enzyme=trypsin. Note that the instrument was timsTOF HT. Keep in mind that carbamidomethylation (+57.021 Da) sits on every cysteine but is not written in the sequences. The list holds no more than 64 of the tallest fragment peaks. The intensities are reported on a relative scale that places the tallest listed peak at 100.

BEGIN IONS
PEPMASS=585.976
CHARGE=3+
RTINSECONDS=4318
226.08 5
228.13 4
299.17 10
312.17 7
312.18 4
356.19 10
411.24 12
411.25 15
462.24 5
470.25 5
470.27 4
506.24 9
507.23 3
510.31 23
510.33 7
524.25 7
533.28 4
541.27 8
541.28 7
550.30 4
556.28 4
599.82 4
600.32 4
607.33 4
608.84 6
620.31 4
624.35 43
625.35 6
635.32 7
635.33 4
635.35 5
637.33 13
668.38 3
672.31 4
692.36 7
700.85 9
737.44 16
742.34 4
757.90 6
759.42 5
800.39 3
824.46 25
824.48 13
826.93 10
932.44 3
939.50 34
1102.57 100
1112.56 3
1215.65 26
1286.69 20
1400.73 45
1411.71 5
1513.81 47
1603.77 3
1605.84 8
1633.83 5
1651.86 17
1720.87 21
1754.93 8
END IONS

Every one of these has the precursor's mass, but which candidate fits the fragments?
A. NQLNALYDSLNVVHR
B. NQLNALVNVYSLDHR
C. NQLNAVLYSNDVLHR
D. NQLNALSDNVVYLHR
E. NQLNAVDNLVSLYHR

(A)
In terms of matched b and y ions, the counts are 17 for A, 9 for B, 8 for C, 9 for D and 8 for E.

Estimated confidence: secure
Peaks accounted for:
226.08: b2-NH3
228.13: internal LN
299.17: internal LNA
312.17: y2
356.19: b3
411.24: y3
470.25: y8++
510.31: y4
524.25: b5-NH3
541.27: b5
599.82: y10-NH3++
600.32: y10-NH3++ 13C
607.33: y5-NH3
624.35: y5
635.33: y11-NH3++
637.33: b6-NH3
692.36: y12-NH3++
700.85: y12++
737.44: y6
800.39: b7-NH3
824.48: y7
932.44: b8
939.50: y8
1102.57: y9
1215.65: y10
1286.69: y11
1400.73: y12
1513.81: y13